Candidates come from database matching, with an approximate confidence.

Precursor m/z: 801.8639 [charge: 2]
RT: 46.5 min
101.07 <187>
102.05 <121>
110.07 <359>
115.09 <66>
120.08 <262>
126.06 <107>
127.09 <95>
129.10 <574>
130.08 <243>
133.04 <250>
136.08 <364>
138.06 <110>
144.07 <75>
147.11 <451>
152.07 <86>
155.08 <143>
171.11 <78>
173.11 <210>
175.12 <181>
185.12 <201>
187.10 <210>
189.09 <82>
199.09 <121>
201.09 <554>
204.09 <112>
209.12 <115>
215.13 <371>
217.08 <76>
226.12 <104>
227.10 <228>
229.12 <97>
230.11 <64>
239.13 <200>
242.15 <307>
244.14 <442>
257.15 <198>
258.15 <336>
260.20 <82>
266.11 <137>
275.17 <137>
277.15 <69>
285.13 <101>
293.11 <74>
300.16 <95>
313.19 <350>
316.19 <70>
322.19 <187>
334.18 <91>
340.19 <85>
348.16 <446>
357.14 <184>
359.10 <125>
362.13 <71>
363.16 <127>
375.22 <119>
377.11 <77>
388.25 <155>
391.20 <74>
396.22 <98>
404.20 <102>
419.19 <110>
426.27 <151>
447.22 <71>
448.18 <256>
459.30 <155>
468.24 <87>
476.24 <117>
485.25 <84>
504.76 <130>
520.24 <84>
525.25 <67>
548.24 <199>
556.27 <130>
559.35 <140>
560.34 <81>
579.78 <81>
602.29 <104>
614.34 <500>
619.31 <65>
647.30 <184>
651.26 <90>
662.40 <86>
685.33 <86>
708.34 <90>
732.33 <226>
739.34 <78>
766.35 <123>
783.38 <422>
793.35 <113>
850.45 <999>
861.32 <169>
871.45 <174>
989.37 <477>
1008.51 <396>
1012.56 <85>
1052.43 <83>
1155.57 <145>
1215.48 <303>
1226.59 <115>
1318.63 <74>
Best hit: DTC(cam)AFHEQPELQK (high, 99%)
Modified residues: carbamidomethylation on C3
Molecular formula: C68H103N19O24S
Theoretical neutral mass: 1601.7144 Da
Precursor error: -0.7 ppm
Share of listed intensity explained: 27%
Backbone bonds with an ion: 9 of 12
Termini: one end was not made by the enzyme
Stretches of unproven order: D1-T2, P9-E10, Q12-K13
Marked peaks: 101.07 = imm Q, 102.05 = imm E, 110.07 = imm H, 120.08 = imm F, 133.04 = imm C(cam), 189.09 = a2, 217.08 = b2, 258.15 = y2-NH3, 275.17 = y2, 359.10 = b3-H2O, 377.11 = b3, 388.25 = y3, 468.24 = int. QPEL, 504.76 = y8++, 614.34 = y5, 793.35 = precursor-NH3++, 861.32 = b7, 871.45 = y7, 989.37 = b8, 1008.51 = y8, 1155.57 = y9, 1215.48 = b10, 1226.59 = y10

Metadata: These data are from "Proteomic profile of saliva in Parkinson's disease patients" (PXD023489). Source organism: Homo sapiens. Experimental condition: material: saliva. enzyme=trypsin. Spectra were acquired on Q Exactive.